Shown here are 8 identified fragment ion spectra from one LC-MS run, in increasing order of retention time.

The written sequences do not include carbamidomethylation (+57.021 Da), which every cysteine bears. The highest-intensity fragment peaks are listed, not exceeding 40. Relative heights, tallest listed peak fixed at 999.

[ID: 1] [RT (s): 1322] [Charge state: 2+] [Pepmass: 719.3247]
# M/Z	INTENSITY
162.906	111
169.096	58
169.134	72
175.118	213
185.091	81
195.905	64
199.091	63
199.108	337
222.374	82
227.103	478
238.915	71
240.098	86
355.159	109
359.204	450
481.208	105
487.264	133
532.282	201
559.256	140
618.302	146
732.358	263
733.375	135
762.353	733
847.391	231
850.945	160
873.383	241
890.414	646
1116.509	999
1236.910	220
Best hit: SAYPEQGSMQPSR
Certainty: 0.99
Matched intensity: 69%
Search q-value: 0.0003
Order not shown by the fragments: S1-Y3, P4-E5, G7-S8, P11-S12
Annotated peaks:
mz,ion
1116.509,y10
762.353,y7
890.414,y8
227.103,PE internal
359.204,y3
199.108,PE-CO internal
873.383,y8-NH3
175.118,y1
618.302,y5
487.264,y4
355.159,PEQ internal
185.091,PS internal

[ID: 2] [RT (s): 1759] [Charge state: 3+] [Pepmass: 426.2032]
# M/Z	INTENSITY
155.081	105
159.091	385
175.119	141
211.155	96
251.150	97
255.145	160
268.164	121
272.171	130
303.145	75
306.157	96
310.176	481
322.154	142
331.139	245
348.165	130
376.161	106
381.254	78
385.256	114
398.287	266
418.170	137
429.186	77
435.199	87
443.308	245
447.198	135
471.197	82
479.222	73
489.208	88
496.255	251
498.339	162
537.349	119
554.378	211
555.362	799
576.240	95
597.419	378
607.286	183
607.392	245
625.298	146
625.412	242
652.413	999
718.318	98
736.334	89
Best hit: NLHSAEEWYK
Certainty: 0.90
Matched intensity: 23%
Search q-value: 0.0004
Order not shown by the fragments: N1-E6, Y9-K10
Annotated peaks:
mz,ion
310.176,y2
159.091,imm. W
496.255,y3
607.286,y4-H2O
625.298,y4
348.165,b3-NH3
736.334,y5-H2O
435.199,b4-NH3
479.222,y3-NH3
Probably mixed in: RVGLKAPGIIPR/3 at m/z 426.28, with y1 175.119, y2 272.171, y3 385.256, y4 498.339, b5 554.378, y5 555.362, b6 625.412, y6 652.413

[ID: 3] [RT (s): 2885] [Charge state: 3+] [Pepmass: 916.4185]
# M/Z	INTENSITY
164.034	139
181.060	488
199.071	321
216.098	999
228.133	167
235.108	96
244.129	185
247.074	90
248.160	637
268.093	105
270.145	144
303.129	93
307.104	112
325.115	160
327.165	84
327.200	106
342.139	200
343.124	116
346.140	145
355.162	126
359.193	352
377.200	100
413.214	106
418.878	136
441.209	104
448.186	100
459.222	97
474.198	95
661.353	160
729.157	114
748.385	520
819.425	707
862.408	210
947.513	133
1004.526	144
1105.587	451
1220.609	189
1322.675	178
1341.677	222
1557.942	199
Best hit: SQSGVMDFTAGGSSNTDTGKASGNLETK
Certainty: 0.90
Matched intensity: 69%
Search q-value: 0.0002
Order not shown by the fragments: S1-Q2, G4-V5, M6-A10, G11-T16, G23-L25, T27-K28
Annotated peaks:
mz,ion
216.098,b2
819.425,y8
248.160,y2
748.385,y7
1105.587,y11
359.193,y3-H2O
199.071,b2-NH3
862.408,y18++
342.139,b4-H2O
1220.609,y12
244.129,SGV internal
228.133,NL internal
661.353,y6
346.140,VMD internal
1004.526,y10
947.513,y9
343.124,b4-NH3
441.209,b5-H2O
377.200,y3
459.222,b5
303.129,b3
247.074,MD internal

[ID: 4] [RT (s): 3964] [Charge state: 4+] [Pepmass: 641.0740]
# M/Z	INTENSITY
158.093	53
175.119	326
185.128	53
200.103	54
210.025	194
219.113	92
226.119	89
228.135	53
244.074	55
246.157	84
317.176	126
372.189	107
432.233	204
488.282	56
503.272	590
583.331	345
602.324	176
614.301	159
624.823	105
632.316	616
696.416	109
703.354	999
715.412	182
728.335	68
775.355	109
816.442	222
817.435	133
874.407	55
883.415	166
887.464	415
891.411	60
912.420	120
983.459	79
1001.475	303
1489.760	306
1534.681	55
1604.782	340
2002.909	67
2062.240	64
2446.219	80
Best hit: RQIQGLTCDLESLRGSNESLER
Certainty: 0.90
Matched intensity: 21%
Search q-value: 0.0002
Order not shown by the fragments: R1-G5, T7-C8, L10-R14, G15-E21
Annotated peaks:
mz,ion
583.331,b5
1604.782,y14
175.119,y1
1489.760,y13
696.416,b6
891.411,y8
158.093,y1-NH3

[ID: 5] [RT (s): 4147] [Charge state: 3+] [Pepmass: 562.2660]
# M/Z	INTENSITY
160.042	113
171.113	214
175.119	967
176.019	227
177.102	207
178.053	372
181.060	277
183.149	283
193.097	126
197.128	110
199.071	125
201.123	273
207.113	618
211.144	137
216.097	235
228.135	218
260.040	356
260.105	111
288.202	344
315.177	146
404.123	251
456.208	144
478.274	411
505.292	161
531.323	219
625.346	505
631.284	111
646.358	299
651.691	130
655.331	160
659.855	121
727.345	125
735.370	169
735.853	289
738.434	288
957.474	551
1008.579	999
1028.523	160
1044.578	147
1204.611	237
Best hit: SQCADDNRLFGFVR
Certainty: 0.99
Matched intensity: 34%
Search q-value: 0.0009
Order not shown by the fragments: S1-Q2, A4-D6, N7-R8, G11-V13
Annotated peaks:
mz,ion
1008.579,y8
175.119,y1
625.346,y5
478.274,y4
738.434,y6
216.097,b2
655.331,y11++
199.071,b2-NH3

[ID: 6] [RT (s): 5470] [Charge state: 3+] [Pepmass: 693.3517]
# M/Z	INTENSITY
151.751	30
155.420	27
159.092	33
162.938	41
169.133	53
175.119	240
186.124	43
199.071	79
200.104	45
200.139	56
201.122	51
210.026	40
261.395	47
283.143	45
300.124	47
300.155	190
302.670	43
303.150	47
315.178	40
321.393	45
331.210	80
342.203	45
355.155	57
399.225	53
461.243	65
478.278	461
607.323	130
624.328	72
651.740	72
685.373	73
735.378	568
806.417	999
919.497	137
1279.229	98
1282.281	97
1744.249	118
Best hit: LGKVDATEESELAQEFGVR
Certainty: 0.90
Matched intensity: 63%
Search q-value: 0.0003
Order not shown by the fragments: L1-E11, G17-V18
Annotated peaks:
mz,ion
806.417,y7
735.378,y6
478.278,y4
175.119,y1
919.497,y8
607.323,y5
331.210,y3
461.243,y4-NH3
200.104,AQ internal
186.124,GK internal

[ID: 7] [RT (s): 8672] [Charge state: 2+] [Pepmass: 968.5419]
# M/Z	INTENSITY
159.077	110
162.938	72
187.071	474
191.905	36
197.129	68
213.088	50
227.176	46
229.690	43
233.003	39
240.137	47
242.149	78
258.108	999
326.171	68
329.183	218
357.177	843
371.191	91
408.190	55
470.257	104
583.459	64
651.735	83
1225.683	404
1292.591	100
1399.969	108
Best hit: DAAVILQPYFTSTGLVIK
Certainty: 0.90
Matched intensity: 79%
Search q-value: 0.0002
Order not shown by the fragments: D1-A2, L6-Q7, P8-K18
Annotated peaks:
mz,ion
258.108,b3
357.177,b4
187.071,b2
1225.683,y11
329.183,a4
159.077,a2
470.257,b5
242.149,LQ internal
408.190,PYF internal
227.176,IL internal

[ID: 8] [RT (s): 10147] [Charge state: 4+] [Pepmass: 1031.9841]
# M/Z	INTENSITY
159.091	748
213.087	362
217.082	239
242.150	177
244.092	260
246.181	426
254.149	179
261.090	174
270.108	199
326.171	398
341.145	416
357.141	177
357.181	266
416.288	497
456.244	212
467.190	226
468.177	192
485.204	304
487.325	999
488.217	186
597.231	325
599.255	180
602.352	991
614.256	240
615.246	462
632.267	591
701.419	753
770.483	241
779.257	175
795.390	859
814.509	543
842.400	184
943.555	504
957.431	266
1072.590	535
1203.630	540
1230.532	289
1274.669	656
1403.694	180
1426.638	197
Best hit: SGPDQFPLDSEGLTIGDDTNFLDTWEAMEELVDAGLVK
Certainty: 0.90
Matched intensity: 89%
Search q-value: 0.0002
Order not shown by the fragments: S1-D4, P7-L8, S10-G12, L13-T24, W25-E26, G35-L36, V37-K38
Annotated peaks:
mz,ion
487.325,y5
602.352,y6
795.390,y14++
701.419,y7
159.091,imm. W
1274.669,y12
632.267,b6
814.509,y8
1203.630,y11
1072.590,y10
943.555,y9
416.288,y4
615.246,b6-NH3
246.181,y2
341.145,PDQ internal
326.171,PLD internal
213.087,PD internal
485.204,b5
1230.532,b12
957.431,b9
244.092,DQ internal
614.256,b6-H2O
217.082,SE internal
467.190,b5-H2O
270.108,GPD internal
1426.638,b14-H2O
468.177,b5-NH3
488.217,PDQF internal
842.400,b8
242.150,AGL internal
357.141,b4
261.090,ME internal

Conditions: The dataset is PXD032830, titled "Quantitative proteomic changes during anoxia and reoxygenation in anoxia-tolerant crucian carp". The study asks how the proteome of the anoxia-tolerant crucian carp responds to anoxia and reoxygenation. Brain, heart and liver from fish kept in normoxia, five days of anoxia, or five days of anoxia plus one day of reoxygenation (six fish per group) were analysed by label-free proteomics. Tissue lysis, acetone precipitation, reduction and alkylation, trypsin digestion, ZipTip C18 cleanup; nano-LC on a 50 cm PepMap C18 column with a Q Exactive, data-dependent top-10 HCD, label-free quantification. Conditions of this sample: organism: Carassius carassius. Proteins were digested with trypsin. The instrument used was Q Exactive.